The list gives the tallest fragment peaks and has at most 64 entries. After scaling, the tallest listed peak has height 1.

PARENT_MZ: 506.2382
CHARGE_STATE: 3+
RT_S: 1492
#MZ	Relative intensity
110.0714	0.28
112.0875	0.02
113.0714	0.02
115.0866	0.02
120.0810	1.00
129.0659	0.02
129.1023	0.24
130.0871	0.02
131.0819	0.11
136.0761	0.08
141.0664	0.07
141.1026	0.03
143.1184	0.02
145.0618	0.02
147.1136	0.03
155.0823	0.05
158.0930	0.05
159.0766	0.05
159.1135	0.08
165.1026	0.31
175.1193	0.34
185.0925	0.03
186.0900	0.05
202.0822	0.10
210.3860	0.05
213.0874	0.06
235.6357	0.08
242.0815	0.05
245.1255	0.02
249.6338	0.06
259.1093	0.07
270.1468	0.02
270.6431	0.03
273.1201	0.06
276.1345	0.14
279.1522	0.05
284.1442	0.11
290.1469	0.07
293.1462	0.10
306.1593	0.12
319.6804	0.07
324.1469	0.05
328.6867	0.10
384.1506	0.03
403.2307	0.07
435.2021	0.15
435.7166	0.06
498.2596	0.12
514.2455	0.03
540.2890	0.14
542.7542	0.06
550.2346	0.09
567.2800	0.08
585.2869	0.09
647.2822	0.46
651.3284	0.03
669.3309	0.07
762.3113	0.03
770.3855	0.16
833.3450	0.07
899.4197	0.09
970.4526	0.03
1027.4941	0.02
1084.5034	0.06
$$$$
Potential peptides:
#1 FRGHSVADPDEMR (almost certain)
Modified residues: none | Error: +2.6 ppm | Matched intensity: 54% | Bonds covered: 9 of 12 | Protein match: Pyruvate dehydrogenase E1 component subunit alpha (BN1205_006220, B9QC91) | Order not fixed by the main ion series: F1-H4
Peak identities:
Imm-H: 110.0714
Imm-R-NH3: 112.0875
Imm-F: 120.0810
y1-NH3: 158.0930
y1: 175.1193
DP-CO internal: 185.0925
DP internal: 213.0874
b4(2+): 249.6338
b5-H2O(2+): 284.1442
b5(2+): 293.1462
y2: 306.1593
y5(2+): 324.1469
y3: 435.2021
b8(2+): 435.7166
b4: 498.2596
y4: 550.2346
b5-H2O: 567.2800
b5: 585.2869
y5: 647.2822
y6: 762.3113
y7: 833.3450

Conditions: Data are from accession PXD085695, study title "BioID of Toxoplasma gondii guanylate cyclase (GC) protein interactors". In terms of species, the sample is from Toxoplasma gondii RH. The study looks for proteins that interact with the Toxoplasma gondii guanylate cyclase (GC) complex using BioID proximity labeling. Tachyzoites expressing endogenously tagged GC-BirA-3HA and parental untagged tachyzoites were labeled with biotin, and biotinylated proteins were captured on streptavidin beads and identified by LC-MS/MS, with two biological replicates per line. Experimental condition: strain: RH; material: tachyzoites (purified from human foreskin fibroblasts); treatment: biotin 160 µM; time: 18 h; medium: D10 medium on human foreskin fibroblasts; extract: streptavidin pull-down of biotinylated proteins, on-bead trypsin digest. Digest: trypsin. The mass spectrometer used for acquisition was Q Exactive.